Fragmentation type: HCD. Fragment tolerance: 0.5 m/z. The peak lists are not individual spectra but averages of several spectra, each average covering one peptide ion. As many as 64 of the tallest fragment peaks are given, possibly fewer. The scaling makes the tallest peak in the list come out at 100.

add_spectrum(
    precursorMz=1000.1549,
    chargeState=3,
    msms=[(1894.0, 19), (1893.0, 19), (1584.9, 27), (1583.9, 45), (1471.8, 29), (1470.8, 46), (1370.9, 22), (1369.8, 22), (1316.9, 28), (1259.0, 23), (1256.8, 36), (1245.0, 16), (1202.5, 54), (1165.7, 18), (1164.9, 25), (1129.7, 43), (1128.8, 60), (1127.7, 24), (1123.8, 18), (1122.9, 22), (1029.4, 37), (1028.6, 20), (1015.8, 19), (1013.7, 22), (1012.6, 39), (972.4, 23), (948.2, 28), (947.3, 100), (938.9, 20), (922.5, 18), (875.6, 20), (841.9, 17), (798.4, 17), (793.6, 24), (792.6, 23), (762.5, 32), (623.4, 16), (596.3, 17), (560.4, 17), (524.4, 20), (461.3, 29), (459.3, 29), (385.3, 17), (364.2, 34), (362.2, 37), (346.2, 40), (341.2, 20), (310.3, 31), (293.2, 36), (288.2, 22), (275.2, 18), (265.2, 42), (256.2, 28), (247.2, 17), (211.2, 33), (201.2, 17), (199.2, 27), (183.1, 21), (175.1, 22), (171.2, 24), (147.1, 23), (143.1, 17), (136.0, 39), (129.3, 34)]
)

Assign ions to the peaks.
147.1 y1 +K
346.2 y3 +QA
459.3 y4 +L
762.5 y7 +TSD
875.6 y8 +L
1012.6 y9 +H
1127.7 y10 +D
1256.8 y11 +E
1369.8 y12 +L
1470.8 y13 +T
1583.9 y14 +I
792.6 y14^2
841.9 y15^2 +V
1893.0 y17 +PL
947.3 y17^2
1028.6 y18^2 +Y
1164.9 y21^2 +ASN
1245.0 y22^2 +C(cam)
293.2 b2 +EY
364.2 b3 +A
256.2 b4^2 +F
201.2 y2-NH3
275.2 b2-H2O
265.2 a2
136.0 immonium Y
1013.7 y9 M+1
1370.9 y12 M+1
1471.8 y13 M+1
1584.9 y14 M+1
1894.0 y17 M+1

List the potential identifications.
EYAFC(cam)ASNYPLVITLEDHLTSDLQAK (prob. 99%)